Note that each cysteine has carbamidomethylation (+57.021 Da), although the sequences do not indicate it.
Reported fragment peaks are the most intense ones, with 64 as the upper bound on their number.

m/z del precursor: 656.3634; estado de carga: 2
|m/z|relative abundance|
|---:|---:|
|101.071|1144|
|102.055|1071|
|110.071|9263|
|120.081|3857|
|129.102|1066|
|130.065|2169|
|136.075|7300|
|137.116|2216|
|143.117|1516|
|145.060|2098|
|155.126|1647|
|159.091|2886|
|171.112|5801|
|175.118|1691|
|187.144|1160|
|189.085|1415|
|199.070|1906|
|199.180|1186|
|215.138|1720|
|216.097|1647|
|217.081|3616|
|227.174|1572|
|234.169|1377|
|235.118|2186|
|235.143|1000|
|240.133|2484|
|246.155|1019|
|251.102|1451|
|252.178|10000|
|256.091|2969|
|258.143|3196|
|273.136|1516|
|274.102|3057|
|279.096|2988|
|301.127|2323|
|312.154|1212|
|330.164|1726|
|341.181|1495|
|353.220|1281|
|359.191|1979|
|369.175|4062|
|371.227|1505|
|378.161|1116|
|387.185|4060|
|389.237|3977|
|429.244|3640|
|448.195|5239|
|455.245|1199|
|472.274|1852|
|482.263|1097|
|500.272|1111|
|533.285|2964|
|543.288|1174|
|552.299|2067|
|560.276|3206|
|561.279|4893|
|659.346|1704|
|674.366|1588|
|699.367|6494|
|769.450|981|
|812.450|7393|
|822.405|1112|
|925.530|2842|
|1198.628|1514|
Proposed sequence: LGSEILFYHPK(+8)
How sure: 99%
Molecular formula: C57[13C]6H94N12[15N]2O16
Calculated mass: 1310.7114 Da
Matched intensity: 74%
Cleavages seen: 10 of 10
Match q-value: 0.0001
Source protein: TATA box-binding protein-associated factor RNA polymerase I subunit A (TAF1A, Q15573)
Taxon: Homo sapiens
Neutral mass: 1310.712 Da
Order not shown by the fragments: none
Fragment annotation:
- 155.126: y1
- 252.178: y2
- 389.237: y3
- 552.299: y4
- 699.367: y5
- 812.450: y6
- 925.530: y7
- 1198.628: y10
- 171.112: b2
- 258.143: b3
- 387.185: b4
- 500.272: b5
- 137.116: y1-H2O
- 234.169: y2-H2O
- 371.227: y3-H2O
- 240.133: b3-H2O
- 369.175: b4-H2O
- 482.263: b5-H2O
- 143.117: a2
- 359.191: a4
- 472.274: a5
- 145.060: GS internal
- 189.085: SE-CO internal
- 199.070: SE-H2O internal
- 199.180: IL-CO internal
- 217.081: SE internal
- 227.174: IL internal
- 235.118: HP internal
- 256.091: GSE-H2O internal
- 274.102: GSE internal
- 301.127: YH internal
- 312.154: SEI-H2O internal
- 330.164: SEI internal
- 448.195: FYH internal
- 561.279: LFYH internal
- 102.055: imm E
- 110.071: imm H
- 120.081: imm F
- 136.075: imm Y

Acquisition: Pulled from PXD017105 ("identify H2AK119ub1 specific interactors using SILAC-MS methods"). Sample: Homo sapiens. Experimental condition: strain: HEK293T; material: nuclear extract pull-down; extract: mononucleosome pull-down, in-gel digest; bait: H2AK119ub1 mononucleosome and unmodified H2A mononucleosome mixed. Proteins were subjected to digestion with trypsin. Acquisition: HCD on Q Exactive.